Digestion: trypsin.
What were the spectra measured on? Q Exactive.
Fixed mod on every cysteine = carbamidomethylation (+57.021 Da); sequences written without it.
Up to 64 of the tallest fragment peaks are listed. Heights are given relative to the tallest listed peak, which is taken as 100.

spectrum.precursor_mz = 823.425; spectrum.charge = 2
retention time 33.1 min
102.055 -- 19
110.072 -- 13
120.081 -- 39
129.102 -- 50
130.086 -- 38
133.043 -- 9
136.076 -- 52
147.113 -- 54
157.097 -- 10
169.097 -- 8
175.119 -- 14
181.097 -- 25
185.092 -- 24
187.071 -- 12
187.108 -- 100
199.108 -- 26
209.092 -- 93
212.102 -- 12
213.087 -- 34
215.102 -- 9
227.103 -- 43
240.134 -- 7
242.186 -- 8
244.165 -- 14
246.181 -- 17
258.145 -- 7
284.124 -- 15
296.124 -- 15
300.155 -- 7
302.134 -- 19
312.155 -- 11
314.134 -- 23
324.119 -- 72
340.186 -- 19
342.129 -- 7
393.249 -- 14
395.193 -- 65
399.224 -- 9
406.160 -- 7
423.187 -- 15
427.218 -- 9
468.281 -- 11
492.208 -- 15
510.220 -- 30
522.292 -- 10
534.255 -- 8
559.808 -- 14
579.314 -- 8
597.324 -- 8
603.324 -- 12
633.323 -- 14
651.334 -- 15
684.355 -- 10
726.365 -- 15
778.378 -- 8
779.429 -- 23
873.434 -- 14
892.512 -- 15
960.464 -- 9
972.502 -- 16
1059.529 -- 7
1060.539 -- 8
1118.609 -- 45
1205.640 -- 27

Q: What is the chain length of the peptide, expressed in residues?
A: It has 14 residues.

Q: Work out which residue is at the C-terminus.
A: K = lysine.

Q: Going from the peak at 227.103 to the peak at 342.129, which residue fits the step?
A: A difference of 115.026 is observed; it matches aspartate (D), residue mass 115.027.

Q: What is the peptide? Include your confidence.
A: EPDVSPEIKEEFVK [fairly high, 90%]

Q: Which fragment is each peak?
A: y_1 = 147.113, y_2 = 246.181, y_3 = 393.249, y_4 = 522.292, y_5 = 651.334, y_6 = 779.429, y_7 = 892.512, y_9 = 1118.609, y_9²⁺ = 559.808, y_10 = 1205.640, y_10²⁺ = 603.324, b_2 = 227.103, b_3 = 342.129, y_1-H2O = 129.102, y_1-NH3 = 130.086, y_5-H2O = 633.323, b_2-H2O = 209.092, b_3-H2O = 324.119, b_4-H2O = 423.187, b_5-H2O = 510.220, a_1 = 102.055, a_2 = 199.108, a_3 = 314.134, int SP-CO = 157.097, int VS-H2O = 169.097, int SP = 185.092, int VS = 187.108, int PD = 213.087, int DV = 215.102, int KE-H2O = 240.134, int IK = 242.186, int KE = 258.145, int DVS-H2O = 284.124, int DVS = 302.134, int PDV = 312.155, int PEI = 340.186, int EEF = 406.160, int SPEI = 427.218, int PEIK = 468.281, int KEEF = 534.255, int PEIKE = 597.324, int PEIKEE = 726.365, Imm-F = 120.081

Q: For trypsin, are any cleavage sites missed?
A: 1, C-terminal to K9.

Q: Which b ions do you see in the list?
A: b2 and b3.